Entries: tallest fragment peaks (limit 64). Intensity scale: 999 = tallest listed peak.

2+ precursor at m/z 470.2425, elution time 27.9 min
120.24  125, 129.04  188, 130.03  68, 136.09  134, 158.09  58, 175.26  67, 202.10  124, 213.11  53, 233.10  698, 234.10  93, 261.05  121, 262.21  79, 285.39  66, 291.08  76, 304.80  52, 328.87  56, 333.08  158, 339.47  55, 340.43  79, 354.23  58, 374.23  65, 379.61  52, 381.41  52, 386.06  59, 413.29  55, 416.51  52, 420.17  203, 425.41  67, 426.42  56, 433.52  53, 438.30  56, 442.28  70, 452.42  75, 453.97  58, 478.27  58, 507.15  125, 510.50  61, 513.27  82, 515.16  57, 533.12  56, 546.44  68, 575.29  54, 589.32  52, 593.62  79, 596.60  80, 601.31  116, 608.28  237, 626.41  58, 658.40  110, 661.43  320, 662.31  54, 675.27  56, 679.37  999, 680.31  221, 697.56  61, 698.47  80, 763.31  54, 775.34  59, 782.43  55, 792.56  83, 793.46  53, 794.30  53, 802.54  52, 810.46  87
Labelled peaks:
mz,ion
333.08,y3
420.17,y4
507.15,y5
608.28,y6
679.37,y7
792.56,y8
261.05,b2
129.04,y1-18
589.32,b6-18
233.10,a2
680.31,y7 M+1
Top candidate: FIATSSGEK
Assignment confidence: 0.50
Runners-up: FLATSSGEK (prob. 0.50)
Observed mass: 938.470 Da

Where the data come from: The biological source of the sample is Arabidopsis thaliana. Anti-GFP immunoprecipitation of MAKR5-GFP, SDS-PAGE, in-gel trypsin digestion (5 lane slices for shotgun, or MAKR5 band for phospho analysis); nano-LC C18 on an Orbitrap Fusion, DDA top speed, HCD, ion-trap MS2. Sample conditions: treatment: CLE45 peptide; material: roots; dose: 20 nM; time: 3 h treatment; extract: anti-GFP immunoprecipitate, gel lane 15-250 kDa. Proteins were digested with trypsin. MS used: Orbitrap Fusion. Fragments were measured at unit resolution, so match them within 0.5 m/z.